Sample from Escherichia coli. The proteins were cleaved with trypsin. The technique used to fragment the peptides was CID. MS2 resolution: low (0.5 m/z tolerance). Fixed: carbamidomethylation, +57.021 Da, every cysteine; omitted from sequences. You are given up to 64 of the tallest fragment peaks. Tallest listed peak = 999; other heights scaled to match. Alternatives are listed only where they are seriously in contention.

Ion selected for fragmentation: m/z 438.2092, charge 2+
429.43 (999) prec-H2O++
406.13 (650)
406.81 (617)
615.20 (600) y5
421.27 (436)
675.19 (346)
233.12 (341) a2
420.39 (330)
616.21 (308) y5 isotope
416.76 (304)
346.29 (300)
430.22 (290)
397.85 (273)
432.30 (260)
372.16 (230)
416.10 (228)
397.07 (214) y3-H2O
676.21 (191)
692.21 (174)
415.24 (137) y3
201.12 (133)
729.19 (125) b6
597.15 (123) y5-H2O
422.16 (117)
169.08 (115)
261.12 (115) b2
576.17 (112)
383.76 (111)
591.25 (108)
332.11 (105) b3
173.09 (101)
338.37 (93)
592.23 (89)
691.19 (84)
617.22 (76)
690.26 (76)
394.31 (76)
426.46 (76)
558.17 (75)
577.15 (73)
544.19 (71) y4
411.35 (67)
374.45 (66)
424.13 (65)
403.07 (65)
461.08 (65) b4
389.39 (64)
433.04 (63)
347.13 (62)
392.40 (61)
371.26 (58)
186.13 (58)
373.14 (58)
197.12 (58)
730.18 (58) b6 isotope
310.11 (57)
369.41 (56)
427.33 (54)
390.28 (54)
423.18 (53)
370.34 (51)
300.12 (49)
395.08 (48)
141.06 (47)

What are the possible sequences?
M(+15.99)IAEMHK (99%)

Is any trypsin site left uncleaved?
None.

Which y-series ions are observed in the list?
y3, y4 and y5.

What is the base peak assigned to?
The identity of the m/z 429.43 peak is prec-H2O++: the whole peptide after loss of water.